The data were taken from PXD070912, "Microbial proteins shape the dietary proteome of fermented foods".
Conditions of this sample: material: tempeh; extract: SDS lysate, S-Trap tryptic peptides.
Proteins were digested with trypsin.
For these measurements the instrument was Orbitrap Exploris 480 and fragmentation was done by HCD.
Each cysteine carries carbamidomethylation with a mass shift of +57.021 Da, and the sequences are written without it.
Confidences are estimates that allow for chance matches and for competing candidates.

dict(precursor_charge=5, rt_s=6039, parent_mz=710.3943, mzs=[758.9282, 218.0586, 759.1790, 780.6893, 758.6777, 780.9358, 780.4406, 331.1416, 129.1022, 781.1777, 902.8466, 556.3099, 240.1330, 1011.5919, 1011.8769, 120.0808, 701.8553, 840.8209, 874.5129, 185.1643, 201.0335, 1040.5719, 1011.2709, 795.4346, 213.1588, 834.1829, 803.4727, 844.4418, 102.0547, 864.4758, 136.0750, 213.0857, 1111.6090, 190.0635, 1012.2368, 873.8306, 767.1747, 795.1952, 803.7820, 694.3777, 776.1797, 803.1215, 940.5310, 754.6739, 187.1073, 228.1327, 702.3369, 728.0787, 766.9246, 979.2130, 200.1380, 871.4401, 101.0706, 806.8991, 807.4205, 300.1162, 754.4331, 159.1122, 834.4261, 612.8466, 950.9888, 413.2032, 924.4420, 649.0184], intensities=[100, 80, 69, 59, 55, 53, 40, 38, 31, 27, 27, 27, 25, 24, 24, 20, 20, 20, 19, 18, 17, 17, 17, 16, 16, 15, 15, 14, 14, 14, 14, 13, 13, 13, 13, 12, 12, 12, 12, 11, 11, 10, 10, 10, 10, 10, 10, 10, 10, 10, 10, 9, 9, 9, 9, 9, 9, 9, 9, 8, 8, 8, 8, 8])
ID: GCIVSPDLSVLNLVIVKKGESDLPGLTDVEKPR - good, 90%
Modified residues: only the fixed ones | Matched intensity: 27% | Bonds covered: 13 of 32 | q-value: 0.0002 | Neutral mass: 3546.935 Da
Peak labels: [(102.0547, "E immonium"), (190.0635, "a2+"), (218.0586, "b2+"), (300.1162, "int. SPD"), (331.1416, "b3+"), (413.2032, "int. SPDL"), (556.3099, "y10++"), (612.8466, "y11++"), (694.3777, "y19+++"), (803.1215, "y22+++"), (806.8991, "y15++"), (840.8209, "y23+++"), (844.4418, "y7+"), (864.4758, "b25+++"), (873.8306, "y24+++"), (902.8466, "y25+++"), (940.5310, "y26+++"), (1111.6090, "y10+")]